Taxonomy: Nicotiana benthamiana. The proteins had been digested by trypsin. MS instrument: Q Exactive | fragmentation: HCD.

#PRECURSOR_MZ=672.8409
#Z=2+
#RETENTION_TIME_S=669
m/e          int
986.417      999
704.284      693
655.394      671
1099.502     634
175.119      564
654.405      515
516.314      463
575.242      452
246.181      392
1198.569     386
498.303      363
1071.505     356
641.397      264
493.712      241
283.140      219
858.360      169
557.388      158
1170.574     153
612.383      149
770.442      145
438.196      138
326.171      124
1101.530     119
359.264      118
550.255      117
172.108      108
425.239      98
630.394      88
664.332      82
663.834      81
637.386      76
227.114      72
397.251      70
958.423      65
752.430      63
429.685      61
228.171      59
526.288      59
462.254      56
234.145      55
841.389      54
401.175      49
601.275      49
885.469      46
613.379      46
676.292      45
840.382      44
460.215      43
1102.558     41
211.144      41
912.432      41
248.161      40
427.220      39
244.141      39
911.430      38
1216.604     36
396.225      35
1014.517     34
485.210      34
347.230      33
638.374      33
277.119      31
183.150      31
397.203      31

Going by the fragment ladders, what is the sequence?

Given a precursor m/z of 672.8409 and a charge of 2+, the neutral mass equals 1343.667 Da.

Here is the y series, read from the C-terminus and starting from water plus a proton (19.018):
y2 246.181: +227.163 = a mass that would fit K + V
y3 359.264: +113.083 = L/I
y 641.397: +282.133 = a stretch of undetermined residues
y 770.442: +129.045 = E
y 885.469: +115.027 = D
y 1014.517: +129.048 = E
Step from the final y ion to the whole peptide (MH+): 330.16 = a stretch of undetermined residues

b ions: N-terminus first, starting mass one proton (1.007):
b2 244.141: +243.134 = a mass that would fit D + K, or R + S
b4 460.215: +216.074 = a mass that would fit D + T, or E + S
b5 575.242: +115.027 = D
b6 704.284: +129.042 = E
b8 858.360: +154.076 = a mass that would fit G + P
b9 986.417: +128.057 = Q
b10 1099.502: +113.085 = L/I
b11 1198.569: +99.067 = V
Spacing between the final b ion and MH+ minus water: 128.09 = K

The complement of y 1014.517 lies 87.02 from b 244.141: S

Together the steps give [243.134]SEDE[154.076]QLVK, with each open stretch written as its mass. L = Leu or Ile.

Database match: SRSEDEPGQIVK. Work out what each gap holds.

243.134 = SR (calculated 243.133)
154.076 = PG (calculated 154.074)
The peptide's calculated mass is 1343.668 Da.

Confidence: 0.99
Fragment annotation: b2-NH3 227.11 | y2-H2O 228.17 | b2 244.14 | y2 246.18 | int. PGQ 283.14 | y3 359.26 | int. PGQI 396.23 | b7^2+ 401.18 | b8^2+ 429.69 | b4 460.22 | b9^2+ 493.71 | b10^2+ 550.26 | b5 575.24 | y6 641.40 | prec-H2O^2+ 663.83 | prec-NH3^2+ 664.33 | a6 676.29 | b6 704.28 | y7-H2O 752.43 | y7 770.44 | b8 858.36 | y8 885.47 | a9 958.42 | b9 986.42 | y9 1014.52 | a10 1071.51 | b10 1099.50 | a11 1170.57 | b11 1198.57